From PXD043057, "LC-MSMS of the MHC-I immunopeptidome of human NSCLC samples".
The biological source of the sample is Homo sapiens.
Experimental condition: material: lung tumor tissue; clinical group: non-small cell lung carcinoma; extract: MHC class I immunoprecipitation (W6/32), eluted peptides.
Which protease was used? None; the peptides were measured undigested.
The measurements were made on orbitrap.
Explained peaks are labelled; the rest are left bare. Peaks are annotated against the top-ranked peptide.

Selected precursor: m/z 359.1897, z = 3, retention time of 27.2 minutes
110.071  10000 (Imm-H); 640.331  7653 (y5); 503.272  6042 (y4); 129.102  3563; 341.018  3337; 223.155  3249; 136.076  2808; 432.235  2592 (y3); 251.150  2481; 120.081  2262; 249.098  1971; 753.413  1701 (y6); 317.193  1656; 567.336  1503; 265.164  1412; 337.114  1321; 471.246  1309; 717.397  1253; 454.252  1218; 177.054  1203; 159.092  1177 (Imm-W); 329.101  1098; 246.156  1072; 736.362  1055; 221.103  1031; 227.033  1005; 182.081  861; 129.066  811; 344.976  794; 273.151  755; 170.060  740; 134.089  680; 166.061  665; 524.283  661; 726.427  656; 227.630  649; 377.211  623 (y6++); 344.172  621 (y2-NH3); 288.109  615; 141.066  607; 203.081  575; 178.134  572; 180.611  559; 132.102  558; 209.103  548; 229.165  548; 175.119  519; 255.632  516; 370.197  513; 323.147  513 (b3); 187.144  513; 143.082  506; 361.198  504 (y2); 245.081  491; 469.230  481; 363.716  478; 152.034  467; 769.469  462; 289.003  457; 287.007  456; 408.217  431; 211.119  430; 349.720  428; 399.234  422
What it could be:
* GQHLHAARW, probability 99%
Modified residues: none
Theoretical neutral mass: 1074.5471 Da
Precursor mass error: +0.1 ppm
Intensity explained: 36%
Cleavages seen: 5 of 8
Protein match: Arylsulfatase D (ARSD, P51689)
Position in protein: 461-469
Observed mass: 1074.547 Da
Order not fixed by the main ion series: G1-H3, R8-W9